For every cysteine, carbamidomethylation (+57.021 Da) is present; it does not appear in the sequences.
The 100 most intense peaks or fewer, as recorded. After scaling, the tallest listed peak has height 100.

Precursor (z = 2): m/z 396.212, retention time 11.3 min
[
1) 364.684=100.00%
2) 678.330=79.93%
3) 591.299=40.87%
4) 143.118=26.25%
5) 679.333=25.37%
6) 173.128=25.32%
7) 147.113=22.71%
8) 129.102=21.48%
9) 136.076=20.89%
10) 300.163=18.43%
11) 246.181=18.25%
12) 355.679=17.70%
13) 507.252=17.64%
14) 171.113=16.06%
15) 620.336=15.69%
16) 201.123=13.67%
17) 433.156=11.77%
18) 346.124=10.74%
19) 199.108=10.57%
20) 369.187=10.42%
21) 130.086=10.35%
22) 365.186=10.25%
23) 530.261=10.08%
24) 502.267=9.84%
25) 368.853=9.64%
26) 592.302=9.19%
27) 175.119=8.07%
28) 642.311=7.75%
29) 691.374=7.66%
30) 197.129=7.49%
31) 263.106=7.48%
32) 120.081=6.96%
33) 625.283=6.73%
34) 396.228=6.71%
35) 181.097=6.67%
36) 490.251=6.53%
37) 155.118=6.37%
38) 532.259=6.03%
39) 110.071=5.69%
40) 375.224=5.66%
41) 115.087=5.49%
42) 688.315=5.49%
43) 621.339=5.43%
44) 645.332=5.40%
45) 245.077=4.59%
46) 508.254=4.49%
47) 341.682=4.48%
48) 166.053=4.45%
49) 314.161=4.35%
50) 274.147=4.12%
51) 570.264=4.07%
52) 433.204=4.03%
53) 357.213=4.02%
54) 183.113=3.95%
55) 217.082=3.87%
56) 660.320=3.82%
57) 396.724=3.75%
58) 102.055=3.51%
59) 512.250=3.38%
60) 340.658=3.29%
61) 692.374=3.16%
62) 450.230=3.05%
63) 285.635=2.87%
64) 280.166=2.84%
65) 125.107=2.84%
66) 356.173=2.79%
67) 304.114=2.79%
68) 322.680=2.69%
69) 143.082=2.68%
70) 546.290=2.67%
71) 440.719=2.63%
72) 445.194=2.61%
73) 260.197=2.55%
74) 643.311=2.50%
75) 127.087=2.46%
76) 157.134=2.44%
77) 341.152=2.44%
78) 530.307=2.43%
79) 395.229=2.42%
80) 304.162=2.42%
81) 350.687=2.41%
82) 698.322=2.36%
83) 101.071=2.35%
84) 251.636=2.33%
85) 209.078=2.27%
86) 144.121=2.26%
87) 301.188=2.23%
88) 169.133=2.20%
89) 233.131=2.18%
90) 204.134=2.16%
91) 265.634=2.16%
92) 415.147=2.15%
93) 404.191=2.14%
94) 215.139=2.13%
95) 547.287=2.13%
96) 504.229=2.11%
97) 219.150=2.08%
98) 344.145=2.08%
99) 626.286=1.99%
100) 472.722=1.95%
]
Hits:
1. LSTDEVK 0.99
Modified residues: none | Elemental formula: C33H58N8O14 | Matched intensity: 38% | Bonds covered: 6 of 6 | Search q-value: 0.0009 | Order not fixed by the main ion series: none
Peak labels:
ion	m/z
imm. E	102.055
y1-H2O	129.102
y1-NH3	130.086
y1	147.113
a2	173.128
b2-H2O	183.113
b2	201.123
y2	246.181
int STD	304.114
int DEV	344.145
int TDE	346.124
y3-H2O	357.213
y3	375.224
int STDE	433.156
int TDEV	445.194
y4	490.251
y5	591.299
y5 13C	592.302
y6-H2O	660.320
y6	678.330
y6 13C	679.333

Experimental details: Digestion protease: trypsin. The instrument in this experiment was Orbitrap Exploris 480; ions were fragmented by HCD.